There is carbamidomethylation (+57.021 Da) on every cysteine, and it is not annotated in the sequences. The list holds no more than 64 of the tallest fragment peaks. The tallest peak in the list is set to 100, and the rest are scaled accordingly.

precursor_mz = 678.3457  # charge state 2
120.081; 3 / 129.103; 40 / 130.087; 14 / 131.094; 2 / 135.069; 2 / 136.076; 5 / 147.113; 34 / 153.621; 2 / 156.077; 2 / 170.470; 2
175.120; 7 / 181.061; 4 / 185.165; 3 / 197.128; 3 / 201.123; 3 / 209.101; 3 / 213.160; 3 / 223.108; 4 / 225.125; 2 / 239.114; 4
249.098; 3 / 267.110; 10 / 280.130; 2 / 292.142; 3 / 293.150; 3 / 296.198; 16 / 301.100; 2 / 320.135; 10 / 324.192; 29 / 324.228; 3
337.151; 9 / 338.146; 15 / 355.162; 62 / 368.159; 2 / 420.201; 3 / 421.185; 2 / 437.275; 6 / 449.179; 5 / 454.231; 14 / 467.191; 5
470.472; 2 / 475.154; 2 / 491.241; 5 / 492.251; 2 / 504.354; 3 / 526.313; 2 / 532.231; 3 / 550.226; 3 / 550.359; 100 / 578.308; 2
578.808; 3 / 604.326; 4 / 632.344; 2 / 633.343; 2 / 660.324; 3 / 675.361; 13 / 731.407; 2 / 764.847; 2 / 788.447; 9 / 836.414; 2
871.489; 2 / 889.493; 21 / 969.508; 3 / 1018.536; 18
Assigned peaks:
175.120	y1 +R
420.201	y3 +MN
491.241	y4 +A
604.326	y5 +I
675.361	y6 +A
788.447	y7 +I
889.493	y8 +T
1018.536	y9 +E
578.308	y10++ +H
338.146	b3 +EAH
467.191	b4 +E
871.489	y8-H2O
320.135	b3-H2O
449.179	b4-H2O
550.226	b5-H2O
368.159	internal-HET
578.808	y10++ M+1
Top candidate: EAHETIAIAMNR - high, 90%
Mods: none; Calculated mass: 1354.6663 Da; Mass error: +7.7 ppm; Explained intensity: 23%; Bonds covered: 9 of 11; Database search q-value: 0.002; Precursor neutral mass: 1354.677 Da

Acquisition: Sample conditions: organism: Clostridium kluyveri-dominated enrichment culture; material: cell pellet; medium: mineral medium. The digesting enzyme was trypsin. Instrument used: Q Exactive. Fragmentation used: HCD.